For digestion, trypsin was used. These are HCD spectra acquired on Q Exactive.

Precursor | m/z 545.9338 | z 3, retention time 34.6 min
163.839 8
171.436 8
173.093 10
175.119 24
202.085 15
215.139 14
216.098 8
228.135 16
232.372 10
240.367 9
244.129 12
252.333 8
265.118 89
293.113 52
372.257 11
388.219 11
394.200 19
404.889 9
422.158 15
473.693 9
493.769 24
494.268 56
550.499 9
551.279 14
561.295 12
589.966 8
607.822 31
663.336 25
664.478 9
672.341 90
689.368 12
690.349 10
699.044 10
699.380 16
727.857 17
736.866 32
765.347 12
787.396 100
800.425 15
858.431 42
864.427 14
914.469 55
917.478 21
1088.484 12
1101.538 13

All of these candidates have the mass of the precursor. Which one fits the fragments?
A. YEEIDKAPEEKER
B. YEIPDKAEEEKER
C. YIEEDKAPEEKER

The answer is A, YEEIDKAPEEKER.

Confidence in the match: very high
Annotated peaks: 175.119 [y1], 244.129 [DK internal], 265.118 [a2], 293.113 [b2], 394.200 [y6²⁺], 422.158 [b3], 493.769 [y8²⁺], 551.279 [y9²⁺], 561.295 [y4], 607.822 [y10²⁺], 663.336 [y11-H2O²⁺], 672.341 [y11²⁺], 690.349 [y5], 727.857 [y12-H2O²⁺], 736.866 [y12²⁺], 787.396 [y6], 858.431 [y7], 1101.538 [y9]